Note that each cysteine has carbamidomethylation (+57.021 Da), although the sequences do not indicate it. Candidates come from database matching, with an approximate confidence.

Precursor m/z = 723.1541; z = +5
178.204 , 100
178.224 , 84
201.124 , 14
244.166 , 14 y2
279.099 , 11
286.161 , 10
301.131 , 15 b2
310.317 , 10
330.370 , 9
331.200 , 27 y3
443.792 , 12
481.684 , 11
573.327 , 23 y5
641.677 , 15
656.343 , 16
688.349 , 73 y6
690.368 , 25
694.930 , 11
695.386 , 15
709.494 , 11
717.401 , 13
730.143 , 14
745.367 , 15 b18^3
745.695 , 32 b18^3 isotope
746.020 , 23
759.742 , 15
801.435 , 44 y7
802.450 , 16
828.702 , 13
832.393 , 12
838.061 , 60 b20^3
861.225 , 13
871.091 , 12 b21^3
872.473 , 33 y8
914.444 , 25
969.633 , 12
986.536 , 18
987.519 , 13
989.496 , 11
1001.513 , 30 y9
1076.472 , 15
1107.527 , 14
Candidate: HYFPRHPNVFGFCKADLFYDVEALDLESPK (good)
PTMs: only the fixed ones
Calculated mass: 3610.7344 Da
Error: -0.1 ppm
Matched intensity: 40%
Bonds covered: 10 of 29

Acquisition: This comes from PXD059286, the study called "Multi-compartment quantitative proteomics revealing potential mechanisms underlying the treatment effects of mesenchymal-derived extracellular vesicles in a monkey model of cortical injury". Material from Macaca mulatta was analysed. The sample: material: depleted plasma; health: cortical injury of primary motor cortex; time: 14 days after injury (before second infusion). Digested with trypsin. MS/MS on Orbitrap Fusion Lumos, fragmentation by HCD.